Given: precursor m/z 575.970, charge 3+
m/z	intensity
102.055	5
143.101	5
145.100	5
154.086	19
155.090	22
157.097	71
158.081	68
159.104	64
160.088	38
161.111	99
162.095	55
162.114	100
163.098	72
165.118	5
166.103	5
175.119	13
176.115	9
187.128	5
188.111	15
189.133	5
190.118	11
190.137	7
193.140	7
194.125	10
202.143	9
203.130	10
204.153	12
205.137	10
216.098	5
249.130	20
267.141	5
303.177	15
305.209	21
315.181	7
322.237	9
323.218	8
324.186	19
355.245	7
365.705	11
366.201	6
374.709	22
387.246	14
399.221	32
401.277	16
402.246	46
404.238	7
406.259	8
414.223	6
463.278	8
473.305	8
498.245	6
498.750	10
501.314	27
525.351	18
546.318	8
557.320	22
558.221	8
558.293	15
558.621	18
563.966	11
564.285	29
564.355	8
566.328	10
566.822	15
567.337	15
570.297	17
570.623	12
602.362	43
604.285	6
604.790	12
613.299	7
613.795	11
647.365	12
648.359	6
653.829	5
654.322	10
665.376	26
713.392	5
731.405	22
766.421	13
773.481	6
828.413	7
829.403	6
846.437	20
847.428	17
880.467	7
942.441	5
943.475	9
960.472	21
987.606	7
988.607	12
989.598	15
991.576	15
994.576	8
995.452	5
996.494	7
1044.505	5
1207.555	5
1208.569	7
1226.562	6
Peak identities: 175.119 -> y(1) | 303.177 -> y(2) | 402.246 -> y(3) | 501.314 -> y(4) | 602.362 -> y(5) | 731.405 -> y(6) | 366.201 -> y(6)++ | 846.437 -> y(7) | 960.472 -> y(8) | 406.259 -> b(1) | 463.278 -> b(2) | 665.376 -> b(4) | 766.421 -> b(5) | 880.467 -> b(6) | 713.392 -> y(6)-H2O | 828.413 -> y(7)-H2O | 829.403 -> y(7)-NH3 | 1044.505 -> y(9)-NH3 | 546.318 -> b(3)-H2O | 647.365 -> b(4)-H2O | 1208.569 -> b(9)-NH3 | 570.297 -> precursor-NH3+++ | 102.055 -> imm E
Best match: (itraq8)-TGTTTNDETVVQR (prob. 0.99)
Molecular formula: C63[13C]7H120N21[15N]O28 | Monoisotopic mass: 1724.8848 Da | Share of listed intensity explained: 21% | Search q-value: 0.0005 | Protein match: Uncharacterized protein (PTTT1_LOCUS3640, A0A8J9X0G5) | Measured neutral mass: 1724.888 Da

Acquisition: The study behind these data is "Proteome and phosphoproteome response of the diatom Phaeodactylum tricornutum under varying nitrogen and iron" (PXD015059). The sample material stems from Phaeodactylum tricornutum. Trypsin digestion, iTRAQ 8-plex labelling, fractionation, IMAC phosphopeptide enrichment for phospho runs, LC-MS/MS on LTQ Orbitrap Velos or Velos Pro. Experimental condition: material: cells. Peptides were generated by digestion with trypsin. Source instrument: LTQ Orbitrap Velos.